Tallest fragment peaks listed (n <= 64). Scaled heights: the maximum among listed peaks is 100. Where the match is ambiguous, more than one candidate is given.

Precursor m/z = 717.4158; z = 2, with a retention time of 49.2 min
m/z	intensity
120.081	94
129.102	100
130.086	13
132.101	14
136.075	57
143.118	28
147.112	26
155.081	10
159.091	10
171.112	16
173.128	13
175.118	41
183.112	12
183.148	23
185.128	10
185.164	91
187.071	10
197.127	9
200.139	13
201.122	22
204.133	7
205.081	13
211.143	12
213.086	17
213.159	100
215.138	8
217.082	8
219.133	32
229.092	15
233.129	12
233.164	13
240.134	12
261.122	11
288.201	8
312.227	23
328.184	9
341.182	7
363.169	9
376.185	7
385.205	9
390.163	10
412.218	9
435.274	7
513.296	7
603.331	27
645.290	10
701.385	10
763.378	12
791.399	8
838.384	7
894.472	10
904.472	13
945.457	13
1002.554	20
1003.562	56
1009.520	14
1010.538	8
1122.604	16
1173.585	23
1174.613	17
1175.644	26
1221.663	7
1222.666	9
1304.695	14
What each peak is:
- y1, 132.10
- y2, 219.13
- y6, 603.33
- y9, 1009.52
- y10, 1122.60
- y11, 1221.66
- b2, 213.16
- b3, 312.23
- y2-H2O, 201.12
- a2, 185.16
- internal VID, 328.18
- internal PTSV, 385.21
- imm. Y, 136.08
- y11 iso1, 1222.67
Likeliest peptide: VLVIDYKPTSVSL - 0.99
Modified residues: none | Molecular formula: C67H112N14O20 | Theoretical neutral mass: 1432.8177 Da | Mass error: -0.5 ppm | Bonds covered: 6 of 12 | Observed mass: 1432.817 Da

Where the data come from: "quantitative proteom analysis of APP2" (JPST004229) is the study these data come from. The sample analysed here came from Arabidopsis thaliana. Proteins were subjected to digestion with trypsin. The measurements used Orbitrap Exploris 480 as the mass spectrometer and HCD for fragmentation.